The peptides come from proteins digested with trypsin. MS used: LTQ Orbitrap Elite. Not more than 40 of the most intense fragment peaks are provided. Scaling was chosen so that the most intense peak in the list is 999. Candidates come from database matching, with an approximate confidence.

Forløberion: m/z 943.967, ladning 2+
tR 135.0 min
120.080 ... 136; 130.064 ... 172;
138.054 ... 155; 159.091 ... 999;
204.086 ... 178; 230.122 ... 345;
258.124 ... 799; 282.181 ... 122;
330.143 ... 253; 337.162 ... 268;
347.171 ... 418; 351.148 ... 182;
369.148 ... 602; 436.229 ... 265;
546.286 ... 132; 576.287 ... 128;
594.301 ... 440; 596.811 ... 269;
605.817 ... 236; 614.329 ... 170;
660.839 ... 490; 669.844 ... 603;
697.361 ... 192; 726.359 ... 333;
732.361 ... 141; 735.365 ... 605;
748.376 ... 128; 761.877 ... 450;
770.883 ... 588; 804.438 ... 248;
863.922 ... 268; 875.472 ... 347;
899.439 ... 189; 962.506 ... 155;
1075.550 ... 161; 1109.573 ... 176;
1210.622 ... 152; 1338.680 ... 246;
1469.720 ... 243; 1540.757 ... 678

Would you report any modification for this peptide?
No reportable modification.

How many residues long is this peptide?
It contains 18 residues.

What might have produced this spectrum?
1. AQHVGTPIASFTQMAWAA 99%

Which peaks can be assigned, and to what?
120.080 -> immonium F | 159.091 -> immonium W | 258.124 -> internal-AW | 282.181 -> internal-PIA | 337.162 -> b3 | 347.171 -> y3 | 436.229 -> b4 | 546.286 -> b11-H2O++ | 576.287 -> b6-H2O | 594.301 -> b6 | 596.811 -> b12-H2O++ | 605.817 -> b12++ | 660.839 -> b13-H2O++ | 669.844 -> b13++ | 726.359 -> b14-H2O++ | 735.365 -> b14++ | 761.877 -> b15-H2O++ | 770.883 -> b15++ | 804.438 -> b8 | 863.922 -> b16++ | 875.472 -> b9 | 899.439 -> b17++ | 962.506 -> b10 | 1109.573 -> b11 | 1210.622 -> b12 | 1338.680 -> b13 | 1469.720 -> b14 | 1540.757 -> b15

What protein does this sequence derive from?
Venom allergen/ancylostoma secreted protein-like 1 isoform 1 (G4XWW3), residues 398 to 415; it is shared, with other genes numbering 3.

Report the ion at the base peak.
m/z 159.091: immonium W, the immonium ion of tryptophan.

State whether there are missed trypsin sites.
Count: 0.